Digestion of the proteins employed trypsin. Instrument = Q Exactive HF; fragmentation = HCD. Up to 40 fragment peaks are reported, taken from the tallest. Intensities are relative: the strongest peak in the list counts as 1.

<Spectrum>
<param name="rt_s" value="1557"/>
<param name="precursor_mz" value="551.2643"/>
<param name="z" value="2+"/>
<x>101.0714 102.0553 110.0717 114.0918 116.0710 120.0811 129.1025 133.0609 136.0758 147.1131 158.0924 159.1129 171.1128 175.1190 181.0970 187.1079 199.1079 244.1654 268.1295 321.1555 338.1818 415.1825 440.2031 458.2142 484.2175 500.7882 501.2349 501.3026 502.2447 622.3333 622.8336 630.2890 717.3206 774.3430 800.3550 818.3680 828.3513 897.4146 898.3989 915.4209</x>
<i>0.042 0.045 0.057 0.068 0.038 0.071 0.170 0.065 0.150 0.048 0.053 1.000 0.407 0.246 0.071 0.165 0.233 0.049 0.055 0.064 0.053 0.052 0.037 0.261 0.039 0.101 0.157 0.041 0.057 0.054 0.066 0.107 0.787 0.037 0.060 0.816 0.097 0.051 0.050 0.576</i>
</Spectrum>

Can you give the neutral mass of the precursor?
In daltons, 1100.514, from (m/z − 1.00728) × 2.

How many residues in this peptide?
Number of residues: 9.

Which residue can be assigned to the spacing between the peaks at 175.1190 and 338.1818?
The distance between the peaks is 163.0628, which fits the residue mass of tyrosine (Y), 163.0633.

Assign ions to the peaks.
102.0553 immonium E, 136.0758 immonium Y, 158.0924 y_1-17, 159.1129 a_2, 171.1128 internal-PT-28, 175.1190 y_1, 181.0970 internal-PT-18, 187.1079 b_2, 199.1079 internal-PT, 321.1555 y_2-17, 338.1818 y_2, 415.1825 internal-PTSE, 458.2142 y_7^2, 484.2175 y_3-17, 630.2890 y_4, 717.3206 y_5, 800.3550 y_6-18, 818.3680 y_6, 897.4146 y_7-18, 898.3989 y_7-17, 915.4209 y_7

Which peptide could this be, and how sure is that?
SVPTSEYYR
Probability correct: 99%